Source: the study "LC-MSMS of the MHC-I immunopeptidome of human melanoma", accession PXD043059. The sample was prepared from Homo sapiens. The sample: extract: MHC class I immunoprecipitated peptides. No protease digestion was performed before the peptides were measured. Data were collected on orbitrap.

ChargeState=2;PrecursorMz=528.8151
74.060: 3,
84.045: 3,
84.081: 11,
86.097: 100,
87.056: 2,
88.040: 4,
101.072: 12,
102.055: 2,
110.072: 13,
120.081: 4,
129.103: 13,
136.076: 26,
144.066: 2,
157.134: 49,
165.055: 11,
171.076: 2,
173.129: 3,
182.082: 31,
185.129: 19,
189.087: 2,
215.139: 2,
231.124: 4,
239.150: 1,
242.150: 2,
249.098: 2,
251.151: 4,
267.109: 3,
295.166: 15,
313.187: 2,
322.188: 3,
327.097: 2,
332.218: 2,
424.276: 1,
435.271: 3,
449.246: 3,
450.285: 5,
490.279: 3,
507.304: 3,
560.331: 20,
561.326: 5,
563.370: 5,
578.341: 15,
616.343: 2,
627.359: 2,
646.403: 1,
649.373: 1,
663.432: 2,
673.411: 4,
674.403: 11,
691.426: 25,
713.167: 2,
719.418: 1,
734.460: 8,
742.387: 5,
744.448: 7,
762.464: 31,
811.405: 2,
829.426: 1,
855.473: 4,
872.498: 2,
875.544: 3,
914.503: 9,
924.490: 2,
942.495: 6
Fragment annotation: 182.082: y1 +Y; 295.166: y2 +L; 616.343: y5 +HLA; 744.448: y6 +K; 872.498: y7 +Q; 185.129: b2 +AL; 313.187: b3 +Q; 578.341: b5 +KH; 691.426: b6 +L; 762.464: b7 +A; 875.544: b8 +L; 855.473: y7-NH3; 560.331: b5-H2O; 673.411: b6-H2O; 674.403: b6-NH3; 157.134: a2; 663.432: a6; 242.150: internal LQ; 251.151: internal HL; 322.188: internal HLA; 435.271: internal HLAL; 450.285: internal KHLA; 507.304: internal LQKH; 84.045: imm(Q-NH3); 84.081: imm(K-NH3); 86.097: imm(L/I); 101.072: imm(Q); 110.072: imm(H); 136.076: imm(Y)
Top candidate: ALQKHLALY, probability 99%
Elemental formula: C50H81N13O12; Calculated mass: 1055.6128 Da; Matched intensity: 78%; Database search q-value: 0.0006; Precursor neutral mass: 1055.616 Da